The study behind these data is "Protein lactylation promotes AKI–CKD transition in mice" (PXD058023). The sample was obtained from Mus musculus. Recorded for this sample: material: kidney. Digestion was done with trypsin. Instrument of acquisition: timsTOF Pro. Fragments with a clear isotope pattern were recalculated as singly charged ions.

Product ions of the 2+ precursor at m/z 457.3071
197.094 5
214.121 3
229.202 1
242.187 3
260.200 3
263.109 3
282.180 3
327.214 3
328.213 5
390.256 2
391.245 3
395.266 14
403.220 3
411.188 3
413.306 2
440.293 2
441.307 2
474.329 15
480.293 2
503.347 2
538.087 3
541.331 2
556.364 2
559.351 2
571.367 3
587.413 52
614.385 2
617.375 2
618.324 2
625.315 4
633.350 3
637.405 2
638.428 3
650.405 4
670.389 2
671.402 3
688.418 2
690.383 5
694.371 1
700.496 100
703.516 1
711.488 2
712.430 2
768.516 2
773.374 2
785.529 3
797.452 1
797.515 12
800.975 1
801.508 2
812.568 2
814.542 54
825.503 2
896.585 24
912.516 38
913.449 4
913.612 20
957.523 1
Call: VNLLK[hydroxyisobutyryl]IK
Estimated confidence: strong
Modifications: hydroxyisobutyrylation on K5; Molecular formula: C43H80N10O11; Calculated mass: 912.6008 Da; Bond coverage: 5 of 6; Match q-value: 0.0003; Protein's organism: Mus musculus; Order not fixed by the main ion series: I6-K7
Interpreted peaks:
197.094 5 b2-NH3
214.121 3 b2
229.202 1 none
242.187 3 y2-H2O
260.200 3 y2
263.109 3 none
282.180 3 none
327.214 3 none
328.213 5 none
390.256 2 none
391.245 3 none
395.266 14 none
403.220 3 none
411.188 3 none
413.306 2 none
440.293 2 b4
441.307 2 internal LLK[hydroxyisobutyryl]
474.329 15 y3
480.293 2 none
503.347 2 none
538.087 3 none
541.331 2 none
556.364 2 none
559.351 2 none
571.367 3 none
587.413 52 y4
614.385 2 none
617.375 2 none
618.324 2 none
625.315 4 none
633.350 3 none
637.405 2 b5-NH3
638.428 3 none
650.405 4 none
670.389 2 none
671.402 3 none
688.418 2 none
690.383 5 none
694.371 1 none
700.496 100 y5
703.516 1 none
711.488 2 none
712.430 2 none
768.516 2 none
773.374 2 none
785.529 3 none
797.452 1 none
797.515 12 y6-NH3
800.975 1 none
801.508 2 none
812.568 2 none
814.542 54 y6
825.503 2 none
896.585 24 none
912.516 38 none
913.449 4 none
913.612 20 precursor
957.523 1 none